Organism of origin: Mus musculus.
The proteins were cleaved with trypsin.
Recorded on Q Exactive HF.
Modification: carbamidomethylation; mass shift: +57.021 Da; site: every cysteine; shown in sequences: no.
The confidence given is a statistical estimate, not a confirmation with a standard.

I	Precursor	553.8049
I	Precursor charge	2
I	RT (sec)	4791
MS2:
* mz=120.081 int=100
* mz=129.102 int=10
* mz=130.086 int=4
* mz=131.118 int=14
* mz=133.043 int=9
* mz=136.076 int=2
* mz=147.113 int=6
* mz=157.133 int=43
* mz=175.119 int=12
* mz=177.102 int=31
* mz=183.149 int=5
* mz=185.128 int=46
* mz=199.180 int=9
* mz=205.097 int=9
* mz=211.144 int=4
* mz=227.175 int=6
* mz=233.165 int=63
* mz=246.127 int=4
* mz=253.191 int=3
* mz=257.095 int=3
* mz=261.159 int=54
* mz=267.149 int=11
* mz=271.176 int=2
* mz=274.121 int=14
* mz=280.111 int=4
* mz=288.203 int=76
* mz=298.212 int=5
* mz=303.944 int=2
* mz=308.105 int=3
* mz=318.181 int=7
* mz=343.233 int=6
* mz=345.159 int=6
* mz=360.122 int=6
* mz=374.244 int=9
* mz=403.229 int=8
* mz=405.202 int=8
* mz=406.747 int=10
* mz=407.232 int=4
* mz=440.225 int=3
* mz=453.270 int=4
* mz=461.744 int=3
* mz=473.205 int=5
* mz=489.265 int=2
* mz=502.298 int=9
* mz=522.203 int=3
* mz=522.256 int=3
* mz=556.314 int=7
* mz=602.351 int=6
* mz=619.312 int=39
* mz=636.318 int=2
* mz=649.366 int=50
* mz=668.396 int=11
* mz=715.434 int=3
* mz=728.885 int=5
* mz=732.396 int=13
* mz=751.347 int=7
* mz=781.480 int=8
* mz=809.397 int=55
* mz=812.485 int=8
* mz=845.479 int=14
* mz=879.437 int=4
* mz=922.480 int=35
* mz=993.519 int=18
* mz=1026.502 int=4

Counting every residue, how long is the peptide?
A total of 9 residues.

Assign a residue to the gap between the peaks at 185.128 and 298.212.
A residue mass of 113.084, that of leucine or isoleucine (L/I), matches the observed gap of 113.084.

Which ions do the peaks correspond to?
175.119 y1, 288.203 y2, 403.229 y3, 502.298 y4, 649.366 y5, 809.397 y6, 405.202 y6^2+, 922.480 y7, 461.744 y7^2+, 993.519 y8, 185.128 b2, 298.212 b3, 271.176 y2-17, 157.133 a2, 246.127 internal LC-28, 274.121 internal LC, 280.111 internal CF-28, 308.105 internal CF, 345.159 internal ALC, 522.203 internal CFVD, 120.081 immonium F, 133.043 immonium C(cam)

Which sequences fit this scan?
- LALCFVDIR | 99%
Likely also present: GFGFILFKDSSSVEK [z=3] - 147.113 y1, 205.097 b2, 636.318 y6, 751.347 y7, 879.437 y8, 1026.502 y9